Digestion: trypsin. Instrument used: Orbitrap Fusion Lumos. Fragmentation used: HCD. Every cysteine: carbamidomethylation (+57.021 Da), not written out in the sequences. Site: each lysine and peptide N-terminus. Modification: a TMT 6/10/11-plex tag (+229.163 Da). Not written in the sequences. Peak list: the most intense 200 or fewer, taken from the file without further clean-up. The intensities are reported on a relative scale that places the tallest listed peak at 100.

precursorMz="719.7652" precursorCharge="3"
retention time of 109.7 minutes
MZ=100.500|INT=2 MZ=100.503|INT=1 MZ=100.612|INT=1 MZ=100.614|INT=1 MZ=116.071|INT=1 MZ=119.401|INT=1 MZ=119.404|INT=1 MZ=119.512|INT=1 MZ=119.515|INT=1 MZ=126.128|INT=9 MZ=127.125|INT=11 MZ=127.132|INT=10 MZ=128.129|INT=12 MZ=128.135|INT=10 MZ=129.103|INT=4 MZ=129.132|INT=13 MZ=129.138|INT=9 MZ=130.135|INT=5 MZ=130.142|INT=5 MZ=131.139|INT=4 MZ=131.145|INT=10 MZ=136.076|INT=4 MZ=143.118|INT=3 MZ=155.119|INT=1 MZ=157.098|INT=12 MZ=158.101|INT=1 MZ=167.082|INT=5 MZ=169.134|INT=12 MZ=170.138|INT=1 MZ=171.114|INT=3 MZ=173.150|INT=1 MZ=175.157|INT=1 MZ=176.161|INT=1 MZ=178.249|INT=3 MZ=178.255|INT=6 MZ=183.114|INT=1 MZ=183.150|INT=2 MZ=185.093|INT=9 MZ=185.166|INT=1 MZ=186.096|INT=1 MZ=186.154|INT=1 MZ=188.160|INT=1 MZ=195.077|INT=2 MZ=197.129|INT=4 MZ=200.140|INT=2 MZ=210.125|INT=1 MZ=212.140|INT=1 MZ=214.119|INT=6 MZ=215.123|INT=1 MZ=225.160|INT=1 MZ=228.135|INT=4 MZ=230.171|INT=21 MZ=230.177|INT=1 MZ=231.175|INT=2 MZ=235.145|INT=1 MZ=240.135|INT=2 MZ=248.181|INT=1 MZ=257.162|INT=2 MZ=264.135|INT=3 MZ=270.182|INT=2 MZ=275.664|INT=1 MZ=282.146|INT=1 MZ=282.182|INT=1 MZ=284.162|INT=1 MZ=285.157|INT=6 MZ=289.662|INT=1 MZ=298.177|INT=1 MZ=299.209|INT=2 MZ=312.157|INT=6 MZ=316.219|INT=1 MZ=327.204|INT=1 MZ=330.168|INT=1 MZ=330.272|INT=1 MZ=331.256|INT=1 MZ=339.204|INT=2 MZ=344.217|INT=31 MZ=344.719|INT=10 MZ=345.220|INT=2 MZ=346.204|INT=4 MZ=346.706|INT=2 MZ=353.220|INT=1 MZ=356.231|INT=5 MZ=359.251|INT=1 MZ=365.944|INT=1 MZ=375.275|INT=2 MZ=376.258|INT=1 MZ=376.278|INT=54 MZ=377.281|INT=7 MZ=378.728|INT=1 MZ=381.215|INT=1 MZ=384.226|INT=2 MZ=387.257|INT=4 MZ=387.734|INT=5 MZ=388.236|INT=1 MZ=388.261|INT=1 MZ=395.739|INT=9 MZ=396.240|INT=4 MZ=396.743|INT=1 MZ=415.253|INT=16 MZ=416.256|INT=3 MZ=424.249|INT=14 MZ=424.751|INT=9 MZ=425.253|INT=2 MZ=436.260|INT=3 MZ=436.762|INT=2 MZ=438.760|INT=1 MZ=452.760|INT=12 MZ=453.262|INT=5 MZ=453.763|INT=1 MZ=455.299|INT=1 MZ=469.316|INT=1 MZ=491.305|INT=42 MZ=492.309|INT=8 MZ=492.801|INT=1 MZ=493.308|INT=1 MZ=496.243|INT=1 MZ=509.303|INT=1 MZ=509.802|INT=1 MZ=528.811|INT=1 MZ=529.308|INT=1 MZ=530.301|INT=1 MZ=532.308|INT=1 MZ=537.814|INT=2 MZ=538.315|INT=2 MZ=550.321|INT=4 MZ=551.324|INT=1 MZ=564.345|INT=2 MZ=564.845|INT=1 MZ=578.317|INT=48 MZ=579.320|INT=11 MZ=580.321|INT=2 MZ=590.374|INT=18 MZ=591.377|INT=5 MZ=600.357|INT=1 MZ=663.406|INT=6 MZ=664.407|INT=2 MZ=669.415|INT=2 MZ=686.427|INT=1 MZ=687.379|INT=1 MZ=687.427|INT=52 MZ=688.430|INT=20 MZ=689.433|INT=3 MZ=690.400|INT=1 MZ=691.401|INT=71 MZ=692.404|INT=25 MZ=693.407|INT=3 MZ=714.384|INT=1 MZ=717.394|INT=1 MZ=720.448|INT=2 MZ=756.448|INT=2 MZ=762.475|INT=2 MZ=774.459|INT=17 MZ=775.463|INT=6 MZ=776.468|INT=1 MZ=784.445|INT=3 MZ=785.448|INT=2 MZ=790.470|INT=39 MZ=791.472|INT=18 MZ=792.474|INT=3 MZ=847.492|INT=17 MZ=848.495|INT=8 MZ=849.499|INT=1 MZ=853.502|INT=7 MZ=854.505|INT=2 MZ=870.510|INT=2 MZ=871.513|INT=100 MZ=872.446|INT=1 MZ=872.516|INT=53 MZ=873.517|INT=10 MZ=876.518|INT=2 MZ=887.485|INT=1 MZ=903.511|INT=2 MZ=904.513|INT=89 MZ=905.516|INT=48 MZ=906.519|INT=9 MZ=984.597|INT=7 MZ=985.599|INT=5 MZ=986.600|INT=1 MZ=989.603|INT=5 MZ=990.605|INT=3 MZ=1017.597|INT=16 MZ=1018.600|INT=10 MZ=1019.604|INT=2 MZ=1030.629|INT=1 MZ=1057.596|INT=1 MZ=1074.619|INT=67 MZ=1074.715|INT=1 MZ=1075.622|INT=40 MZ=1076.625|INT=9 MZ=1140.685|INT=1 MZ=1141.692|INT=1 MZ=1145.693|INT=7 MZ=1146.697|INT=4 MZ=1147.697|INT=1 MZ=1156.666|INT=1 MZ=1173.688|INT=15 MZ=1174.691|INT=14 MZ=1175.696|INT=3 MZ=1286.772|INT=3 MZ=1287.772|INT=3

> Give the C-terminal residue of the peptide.
The residue is lysine (K).

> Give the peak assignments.
* 126.128 = reporter ion
* 127.125 = reporter ion
* 127.132 = reporter ion
* 128.129 = reporter ion
* 128.135 = reporter ion
* 129.103 = int(VG-28)
* 129.132 = reporter ion
* 129.138 = reporter ion
* 130.135 = reporter ion
* 130.142 = reporter ion
* 131.139 = reporter ion
* 131.145 = reporter ion
* 136.076 = imm(Y)
* 143.118 = int(GL-28)
* 157.098 = int(VG)
* 158.101 = int(VG) 13C
* 167.082 = int(PS-18)
* 169.134 = int(PV-28)
* 170.138 = int(PV-28) 13C
* 171.114 = int(GL)
* 185.093 = int(PS)
* 186.096 = int(PS) 13C
* 197.129 = int(PV)
* 214.119 = int(VGG)
* 215.123 = int(VGG) 13C
* 228.135 = int(GGL)
* 230.171 = whole tag
* 231.175 = whole tag 13C
* 264.135 = int(PSP-18)
* 270.182 = int(IVG)
* 282.146 = int(PSP)
* 284.162 = int(SPV)
* 285.157 = int(GGLG)
* 298.177 = int(IPS)
* 312.157 = int(PVD)
* 316.219 = a_1
* 327.204 = int(IVGG)
* 344.217 = b_1
* 345.220 = b_1 13C
* 359.251 = y_1-17
* 376.278 = y_1
* 377.281 = y_1 13C
* 378.728 = y_5-18^2+
* 381.215 = int(PSPV)
* 387.257 = a_2
* 387.734 = y_5^2+
* 388.236 = y_5^2+ 13C
* 388.261 = a_2 13C
* 415.253 = b_2
* 416.256 = b_2 13C
* 436.260 = y_6^2+
* 436.762 = y_6^2+ 13C
* 491.305 = y_2
* 492.309 = y_2 13C
* 492.801 = y_7^2+
* 493.308 = y_7^2+ 13C
* 496.243 = int(PSPVD)
* 550.321 = a_3
* 551.324 = a_3 13C
* 578.317 = b_3
* 579.320 = b_3 13C
* 580.321 = b_3 13C2
* 590.374 = y_3
* 591.377 = y_3 13C
* 663.406 = a_4
* 664.407 = a_4 13C
* 669.415 = y_4-18
* 687.427 = y_4
* 688.430 = y_4 13C
* 689.433 = y_4 13C2
* 691.401 = b_4
* 692.404 = b_4 13C
* 693.407 = b_4 13C2
* 756.448 = y_5-18
* 762.475 = a_5
* 774.459 = y_5
* 775.463 = y_5 13C
* 776.468 = y_5 13C2
* 790.470 = b_5
* 791.472 = b_5 13C
* 792.474 = b_5 13C2
* 847.492 = b_6
* 848.495 = b_6 13C
* 849.499 = b_6 13C2
* 853.502 = y_6-18
* 854.505 = y_6-18 13C
* 871.513 = y_6
* 872.516 = y_6 13C
* 873.517 = y_6 13C2
* 876.518 = a_7
* 887.485 = b_7-17
* 904.513 = b_7
* 905.516 = b_7 13C
* 906.519 = b_7 13C2
* 984.597 = y_7
* 985.599 = y_7 13C
* 986.600 = y_7 13C2
* 989.603 = a_8
* 990.605 = a_8 13C
* 1017.597 = b_8
* 1018.600 = b_8 13C
* 1019.604 = b_8 13C2
* 1057.596 = b_9-17
* 1074.619 = b_9
* 1075.622 = b_9 13C
* 1076.625 = b_9 13C2
* 1140.685 = y_9
* 1141.692 = y_9 13C
* 1145.693 = a_10
* 1146.697 = a_10 13C
* 1147.697 = a_10 13C2
* 1156.666 = b_10-17
* 1173.688 = b_10
* 1174.691 = b_10 13C
* 1175.696 = b_10 13C2
* 1286.772 = b_11
* 1287.772 = b_11 13C

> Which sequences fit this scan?
NAYIVGGLGVIPSPVDK (confident)

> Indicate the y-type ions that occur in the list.
y1, y2, y3, y4, y5, y6, y7 and y9.

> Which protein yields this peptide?
Ig domain protein (Dhaf_4481, B8FWI4), residues 106 to 122.

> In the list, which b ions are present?
b1, b2, b3, b4, b5, b6, b7, b8, b9, b10 and b11.

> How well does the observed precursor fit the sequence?
Compared with the calculated m/z (719.7610), the error amounts to +5.9 ppm.